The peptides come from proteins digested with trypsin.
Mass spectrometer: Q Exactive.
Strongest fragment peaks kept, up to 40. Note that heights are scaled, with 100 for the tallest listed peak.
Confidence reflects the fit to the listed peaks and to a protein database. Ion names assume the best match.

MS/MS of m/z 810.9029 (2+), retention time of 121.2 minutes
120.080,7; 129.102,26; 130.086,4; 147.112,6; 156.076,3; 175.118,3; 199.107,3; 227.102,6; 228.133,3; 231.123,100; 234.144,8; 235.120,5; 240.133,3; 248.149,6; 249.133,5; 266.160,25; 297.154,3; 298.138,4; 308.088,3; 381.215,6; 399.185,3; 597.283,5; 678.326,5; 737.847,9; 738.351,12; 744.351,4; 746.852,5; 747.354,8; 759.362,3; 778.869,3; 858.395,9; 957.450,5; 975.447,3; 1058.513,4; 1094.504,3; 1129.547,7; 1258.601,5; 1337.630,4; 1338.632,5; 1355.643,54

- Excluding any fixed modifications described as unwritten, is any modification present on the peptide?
  No modification to report.

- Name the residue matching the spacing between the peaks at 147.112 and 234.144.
  Observed difference: 87.032. Matching residue: serine (S). Residue mass: 87.032.

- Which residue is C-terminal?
  K, lysine.

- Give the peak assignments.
  120.080,Imm-F
129.102,y1-H2O
130.086,y1-NH3
147.112,y1
199.107,int PE-CO
227.102,int PE
234.144,y2
235.120,int HP
248.149,b2-H2O
249.133,b2-NH3
266.160,b2
298.138,int PEA
381.215,y3
399.185,int PEAT
597.283,y5
678.326,y12++
737.847,b13++
738.351,b13++ iso1
744.351,y6
746.852,y13++
747.354,y13++ iso1
858.395,y7
1058.513,y9
1129.547,y10
1258.601,y11
1337.630,y12-H2O
1338.632,y12-H2O iso1
1355.643,y12

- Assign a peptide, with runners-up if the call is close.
  KHPEATVNFSEFSK
Match probability: 99%
Other candidates: n/a